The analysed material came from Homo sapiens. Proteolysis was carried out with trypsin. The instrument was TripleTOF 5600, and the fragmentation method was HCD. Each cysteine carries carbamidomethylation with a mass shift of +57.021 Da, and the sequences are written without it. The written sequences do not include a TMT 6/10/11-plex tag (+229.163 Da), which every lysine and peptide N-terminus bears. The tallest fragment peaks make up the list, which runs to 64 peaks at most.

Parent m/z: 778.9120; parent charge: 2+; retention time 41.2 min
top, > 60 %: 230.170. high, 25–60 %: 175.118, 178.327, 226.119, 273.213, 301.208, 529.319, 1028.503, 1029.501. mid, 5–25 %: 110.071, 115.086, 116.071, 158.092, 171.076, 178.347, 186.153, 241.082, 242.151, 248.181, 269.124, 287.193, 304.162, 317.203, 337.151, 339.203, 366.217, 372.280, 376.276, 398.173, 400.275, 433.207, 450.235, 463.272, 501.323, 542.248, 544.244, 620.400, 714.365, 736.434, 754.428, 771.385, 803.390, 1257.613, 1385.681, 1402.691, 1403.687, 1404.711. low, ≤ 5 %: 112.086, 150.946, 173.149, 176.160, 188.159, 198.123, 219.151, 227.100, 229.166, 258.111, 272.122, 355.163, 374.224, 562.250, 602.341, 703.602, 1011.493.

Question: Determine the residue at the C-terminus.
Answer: The residue is arginine (R).

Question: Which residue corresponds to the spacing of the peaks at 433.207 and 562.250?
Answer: Here the gap is 129.043, a match for glutamate (E) with its residue mass of 129.043.

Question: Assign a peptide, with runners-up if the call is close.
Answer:
* AVEPQLQEEER [near certain, 99%]

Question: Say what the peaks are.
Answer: 175.118 [y1]; 304.162 [y2]; 433.207 [y3]; 562.250 [y4]; 803.390 [y6]; 1028.503 [y8]; 301.208 [b1]; 400.275 [b2]; 529.319 [b3]; 754.428 [b5]; 158.092 [y1-NH3]; 273.213 [a1]; 372.280 [a2]; 501.323 [a3]; 337.151 [EPQ-H2O internal]; 339.203 [PQL internal]; 355.163 [EPQ internal]; 112.086 [immonium R-NH3]; 230.170 [cleaved tag]; 1029.501 [y8+i]